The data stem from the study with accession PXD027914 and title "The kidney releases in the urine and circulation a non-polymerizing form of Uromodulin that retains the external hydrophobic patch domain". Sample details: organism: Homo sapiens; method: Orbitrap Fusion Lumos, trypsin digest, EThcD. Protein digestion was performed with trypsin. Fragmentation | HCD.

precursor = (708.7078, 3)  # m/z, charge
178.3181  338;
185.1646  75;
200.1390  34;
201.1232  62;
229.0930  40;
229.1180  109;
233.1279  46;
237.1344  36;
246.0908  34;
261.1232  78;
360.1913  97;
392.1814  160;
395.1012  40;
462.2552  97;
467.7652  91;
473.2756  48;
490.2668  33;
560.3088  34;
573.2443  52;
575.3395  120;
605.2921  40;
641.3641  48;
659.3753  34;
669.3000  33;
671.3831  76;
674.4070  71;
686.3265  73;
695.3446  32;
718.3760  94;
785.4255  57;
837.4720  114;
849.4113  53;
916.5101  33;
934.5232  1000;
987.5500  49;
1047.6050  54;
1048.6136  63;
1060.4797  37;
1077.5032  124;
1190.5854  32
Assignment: IDYLGGVMNNLPYVLSVEK
ID confidence: firm, 99%
Mods: none | Monoisotopic mass: 2123.0973 Da | Precursor error: +2.0 ppm | Explained intensity: 73% | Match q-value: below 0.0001 | Measured neutral mass: 2123.102 Da | Residues the ladder does not order: I1-D2, L4-V7, S16-K19
Fragment matches:
462.2552,y4
575.3395,y5
674.4070,y6
837.4720,y7
934.5232,y8
467.7652,y8^2
1047.6050,y9
229.1180,b2
392.1814,b3
718.3760,b7
849.4113,b8
1077.5032,b10
1190.5854,b11
916.5101,y8-H2O
1060.4797,b10-NH3
201.1232,a2
229.0930,int(NN)
233.1279,int(PY-CO)
246.0908,int(MN)
261.1232,int(PY)
360.1913,int(PYV)
473.2756,int(LPYV)
560.3088,int(PYVLS)
659.3753,int(PYVLSV)
1048.6136,y9 isotope